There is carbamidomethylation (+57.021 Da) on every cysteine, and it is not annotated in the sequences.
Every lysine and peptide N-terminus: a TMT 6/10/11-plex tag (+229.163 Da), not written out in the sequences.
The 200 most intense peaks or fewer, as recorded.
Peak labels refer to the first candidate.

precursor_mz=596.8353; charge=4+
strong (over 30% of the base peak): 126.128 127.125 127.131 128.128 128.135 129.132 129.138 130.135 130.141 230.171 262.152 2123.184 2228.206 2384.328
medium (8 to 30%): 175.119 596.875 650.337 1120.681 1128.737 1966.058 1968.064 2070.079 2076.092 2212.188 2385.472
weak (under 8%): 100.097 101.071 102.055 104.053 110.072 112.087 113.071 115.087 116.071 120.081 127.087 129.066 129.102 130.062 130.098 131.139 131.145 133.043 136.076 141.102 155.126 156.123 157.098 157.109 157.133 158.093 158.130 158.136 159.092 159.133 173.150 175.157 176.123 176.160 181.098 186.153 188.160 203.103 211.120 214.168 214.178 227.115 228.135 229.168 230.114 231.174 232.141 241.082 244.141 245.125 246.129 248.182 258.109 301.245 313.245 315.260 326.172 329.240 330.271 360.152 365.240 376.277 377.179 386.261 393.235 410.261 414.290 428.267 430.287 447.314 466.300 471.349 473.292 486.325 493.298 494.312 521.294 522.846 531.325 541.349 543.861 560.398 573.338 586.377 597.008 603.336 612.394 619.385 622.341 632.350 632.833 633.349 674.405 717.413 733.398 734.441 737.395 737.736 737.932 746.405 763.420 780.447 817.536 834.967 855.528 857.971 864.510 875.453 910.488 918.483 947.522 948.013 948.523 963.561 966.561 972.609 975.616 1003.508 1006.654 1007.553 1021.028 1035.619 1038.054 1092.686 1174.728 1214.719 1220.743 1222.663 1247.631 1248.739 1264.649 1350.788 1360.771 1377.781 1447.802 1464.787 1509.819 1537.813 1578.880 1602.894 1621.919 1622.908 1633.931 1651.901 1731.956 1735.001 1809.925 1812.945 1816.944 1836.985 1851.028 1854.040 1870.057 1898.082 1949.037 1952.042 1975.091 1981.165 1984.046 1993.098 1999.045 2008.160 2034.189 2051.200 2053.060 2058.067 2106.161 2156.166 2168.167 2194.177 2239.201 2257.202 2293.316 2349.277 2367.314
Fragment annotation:
ion	m/z
y1	175.119
y2	262.152
y3	377.179
y4	734.441
y6	1007.553
y8	1264.649
y8++	632.833
y9	1621.919
y10	1735.001
b1	393.235
b2	521.294
b3	650.337
b4	763.420
b5	1120.681
b6	1248.739
b7	1377.781
b8	1537.813
b10	2008.160
b11	2123.184
y1-H2O	157.109
y1-NH3	158.093
y2-H2O	244.141
y2-NH3	245.125
y3-NH3	360.152
y4-NH3	717.413
y8-NH3	1247.631
y12-NH3	1975.091
b11-NH3	2106.161
a1	365.240
a2	493.298
a3	622.341
a5	1092.686
a6	1220.743
a8	1509.819
parent	2384.328
internal IKD	586.377
internal CIKD	746.405
immonium Q	101.071
immonium E	102.055
immonium R-NH3	112.087
immonium C(cam)	133.043
immonium Y	136.076
intact tag	230.171
reporter	126.128
reporter	127.125
reporter	127.131
reporter	128.128
reporter	128.135
reporter	129.132
reporter	129.138
reporter	130.135
reporter	130.141
reporter	131.139
reporter	131.145
y1 iso1	176.123
intact tag iso1	231.174
y2-NH3 iso1	246.129
Best hit: YQELKQECIKDSR
ID confidence: near certain
Other candidates: none
Modifications: only the fixed ones
Chemical formula: C95[13C]12H177N24[15N]3O31S
Theoretical neutral mass: 2383.3138 Da
Mass error: -0.7 ppm
Explained intensity: 67%
Backbone bonds with an ion: 12 of 12

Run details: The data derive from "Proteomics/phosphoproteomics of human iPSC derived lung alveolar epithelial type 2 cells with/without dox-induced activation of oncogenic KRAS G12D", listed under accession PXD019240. The sample comes from Homo sapiens. Experimental condition: strain: iPSC line with NKX2-1 GFP and SFTPC tdTomato reporters; material: iPSC-derived alveolar epithelial type 2 cells; genotype: doxycycline-inducible KRAS G12D in AAVS1; extract: whole proteome; tmt mix: doxycycline vs vehicle. Cleaved with trypsin. Run on Q Exactive HF-X. Charge deconvolution was applied to those fragments whose charge was readable.